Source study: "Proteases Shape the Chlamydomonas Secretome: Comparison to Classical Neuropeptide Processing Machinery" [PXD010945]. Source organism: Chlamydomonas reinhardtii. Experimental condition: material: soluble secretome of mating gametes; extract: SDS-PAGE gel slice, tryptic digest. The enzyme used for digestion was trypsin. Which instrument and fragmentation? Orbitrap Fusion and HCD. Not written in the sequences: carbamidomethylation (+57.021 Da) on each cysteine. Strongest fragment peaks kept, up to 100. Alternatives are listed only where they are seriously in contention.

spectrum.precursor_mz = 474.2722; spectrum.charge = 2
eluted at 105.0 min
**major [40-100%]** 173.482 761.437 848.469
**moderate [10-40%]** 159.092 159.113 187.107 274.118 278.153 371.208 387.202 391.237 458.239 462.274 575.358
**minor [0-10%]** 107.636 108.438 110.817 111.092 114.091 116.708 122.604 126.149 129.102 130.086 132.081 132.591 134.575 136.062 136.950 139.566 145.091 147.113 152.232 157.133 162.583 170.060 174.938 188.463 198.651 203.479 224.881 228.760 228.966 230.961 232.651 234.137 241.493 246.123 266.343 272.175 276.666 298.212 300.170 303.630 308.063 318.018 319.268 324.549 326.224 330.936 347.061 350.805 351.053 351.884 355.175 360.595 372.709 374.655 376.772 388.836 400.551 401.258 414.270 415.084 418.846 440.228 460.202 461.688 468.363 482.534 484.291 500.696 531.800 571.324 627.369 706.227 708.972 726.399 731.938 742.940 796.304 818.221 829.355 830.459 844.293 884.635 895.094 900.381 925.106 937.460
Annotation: 147.113: y1 +K, 278.153: y2 +M, 391.237: y3 +L, 462.274: y4 +A, 575.358: y5 +L, 761.437: y6 +W, 848.469: y7 +S, 187.107: b2 +VS, 129.102: y1-H2O, 130.086: y1-NH3, 372.709: y6-NH3²⁺, 830.459: y7-H2O, 355.175: b3-H2O, 159.113: a2, 298.212: internal LAL, 371.208: internal WLA, 387.202: internal SWL, 458.239: internal SWLA, 484.291: internal WLAL, 159.092: imm W
Peptide: VSWLALMK (99%)
Modified residues: none; Molecular formula: C45H74N10O10S; Precursor error: -1.2 ppm; Matched intensity: 45%; Cleavages seen: 7 of 7; Precursor neutral mass: 946.530 Da; Residues the ladder does not order: none